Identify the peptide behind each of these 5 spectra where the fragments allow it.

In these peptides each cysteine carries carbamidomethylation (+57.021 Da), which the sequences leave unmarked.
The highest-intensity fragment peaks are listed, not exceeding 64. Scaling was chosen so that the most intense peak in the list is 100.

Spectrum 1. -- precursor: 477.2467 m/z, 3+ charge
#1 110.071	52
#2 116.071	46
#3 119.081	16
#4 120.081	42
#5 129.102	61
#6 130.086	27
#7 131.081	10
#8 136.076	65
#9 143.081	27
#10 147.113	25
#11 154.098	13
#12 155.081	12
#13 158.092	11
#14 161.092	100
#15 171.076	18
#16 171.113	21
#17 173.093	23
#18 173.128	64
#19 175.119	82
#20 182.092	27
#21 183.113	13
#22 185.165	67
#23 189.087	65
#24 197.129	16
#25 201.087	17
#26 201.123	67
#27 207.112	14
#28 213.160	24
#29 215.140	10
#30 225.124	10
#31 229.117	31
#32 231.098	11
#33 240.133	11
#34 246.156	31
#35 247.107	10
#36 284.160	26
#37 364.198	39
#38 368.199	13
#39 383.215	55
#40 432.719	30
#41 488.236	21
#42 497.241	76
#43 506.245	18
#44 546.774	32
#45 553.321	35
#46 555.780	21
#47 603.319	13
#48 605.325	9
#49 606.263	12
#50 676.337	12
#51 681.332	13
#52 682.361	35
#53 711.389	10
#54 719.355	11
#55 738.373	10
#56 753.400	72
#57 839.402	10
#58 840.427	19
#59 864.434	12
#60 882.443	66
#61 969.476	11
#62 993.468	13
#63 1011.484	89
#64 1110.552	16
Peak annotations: none
Sequence: no reliable match

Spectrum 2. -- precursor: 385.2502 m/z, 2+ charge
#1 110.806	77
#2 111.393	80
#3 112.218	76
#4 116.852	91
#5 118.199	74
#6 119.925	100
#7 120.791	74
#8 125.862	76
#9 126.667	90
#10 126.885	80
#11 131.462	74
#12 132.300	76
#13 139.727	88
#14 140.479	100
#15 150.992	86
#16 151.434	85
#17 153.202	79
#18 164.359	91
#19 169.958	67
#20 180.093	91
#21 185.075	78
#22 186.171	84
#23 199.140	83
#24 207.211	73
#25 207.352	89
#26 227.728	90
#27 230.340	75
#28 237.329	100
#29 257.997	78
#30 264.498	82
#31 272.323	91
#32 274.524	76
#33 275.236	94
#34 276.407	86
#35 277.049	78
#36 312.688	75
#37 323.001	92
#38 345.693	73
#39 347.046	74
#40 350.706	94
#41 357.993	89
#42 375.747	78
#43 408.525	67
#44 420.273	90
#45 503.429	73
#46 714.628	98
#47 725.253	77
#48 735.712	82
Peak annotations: none
Sequence: unidentified

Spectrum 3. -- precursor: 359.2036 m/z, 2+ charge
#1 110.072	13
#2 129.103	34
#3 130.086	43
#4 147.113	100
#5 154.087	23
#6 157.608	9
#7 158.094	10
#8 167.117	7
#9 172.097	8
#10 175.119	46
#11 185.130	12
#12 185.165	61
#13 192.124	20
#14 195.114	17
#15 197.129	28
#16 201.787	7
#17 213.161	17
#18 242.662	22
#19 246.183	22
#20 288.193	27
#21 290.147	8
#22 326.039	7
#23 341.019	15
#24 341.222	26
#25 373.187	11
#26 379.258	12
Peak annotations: none
Sequence: no peptide assigned

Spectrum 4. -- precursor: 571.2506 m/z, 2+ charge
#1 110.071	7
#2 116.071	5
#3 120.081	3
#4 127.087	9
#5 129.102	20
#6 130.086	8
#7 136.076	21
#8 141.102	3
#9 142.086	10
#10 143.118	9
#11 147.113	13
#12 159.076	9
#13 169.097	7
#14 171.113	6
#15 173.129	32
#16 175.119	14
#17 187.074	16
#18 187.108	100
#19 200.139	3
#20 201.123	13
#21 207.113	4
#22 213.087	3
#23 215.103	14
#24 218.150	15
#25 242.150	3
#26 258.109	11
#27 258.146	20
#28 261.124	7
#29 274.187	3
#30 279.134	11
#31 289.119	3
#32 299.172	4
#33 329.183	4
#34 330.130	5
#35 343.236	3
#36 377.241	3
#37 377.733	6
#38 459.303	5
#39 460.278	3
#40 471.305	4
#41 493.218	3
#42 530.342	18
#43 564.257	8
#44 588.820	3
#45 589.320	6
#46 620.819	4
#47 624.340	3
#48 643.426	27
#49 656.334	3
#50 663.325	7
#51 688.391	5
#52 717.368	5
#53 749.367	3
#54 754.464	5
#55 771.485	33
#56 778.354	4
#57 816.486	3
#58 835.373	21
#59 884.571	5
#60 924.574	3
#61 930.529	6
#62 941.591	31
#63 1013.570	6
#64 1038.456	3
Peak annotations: none
Sequence: not identified

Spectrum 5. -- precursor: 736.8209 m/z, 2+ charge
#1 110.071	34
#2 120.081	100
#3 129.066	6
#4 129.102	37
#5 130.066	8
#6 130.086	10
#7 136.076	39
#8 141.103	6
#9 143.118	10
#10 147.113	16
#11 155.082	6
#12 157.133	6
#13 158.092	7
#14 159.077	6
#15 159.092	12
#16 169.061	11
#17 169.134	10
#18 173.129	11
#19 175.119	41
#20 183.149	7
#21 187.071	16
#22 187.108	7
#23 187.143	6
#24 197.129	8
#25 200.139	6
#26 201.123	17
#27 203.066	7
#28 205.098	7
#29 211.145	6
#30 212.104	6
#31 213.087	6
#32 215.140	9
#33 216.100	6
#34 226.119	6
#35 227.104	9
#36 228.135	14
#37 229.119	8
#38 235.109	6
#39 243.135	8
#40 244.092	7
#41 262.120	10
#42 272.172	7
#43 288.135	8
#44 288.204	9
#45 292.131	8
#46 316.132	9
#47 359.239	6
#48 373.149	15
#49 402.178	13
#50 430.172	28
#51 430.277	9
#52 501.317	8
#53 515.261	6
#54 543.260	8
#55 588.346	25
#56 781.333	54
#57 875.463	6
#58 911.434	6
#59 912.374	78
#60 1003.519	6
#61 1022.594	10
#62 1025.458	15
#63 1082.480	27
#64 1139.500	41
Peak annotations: none
Sequence: none found

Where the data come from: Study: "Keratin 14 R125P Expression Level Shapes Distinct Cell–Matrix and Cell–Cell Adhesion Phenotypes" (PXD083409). The sample was taken from Homo sapiens. The study asks how the expression level of the dominant keratin 14 R125P mutation, which causes epidermolysis bullosa simplex, reshapes the adhesome and matrisome. Integrin adhesion complexes were isolated from isogenic human keratinocyte lines expressing defined ratios of wild-type and mutant K14 and quantified by label-free spectral-count proteomics. The digesting enzyme was trypsin. MS used: Q Exactive HF.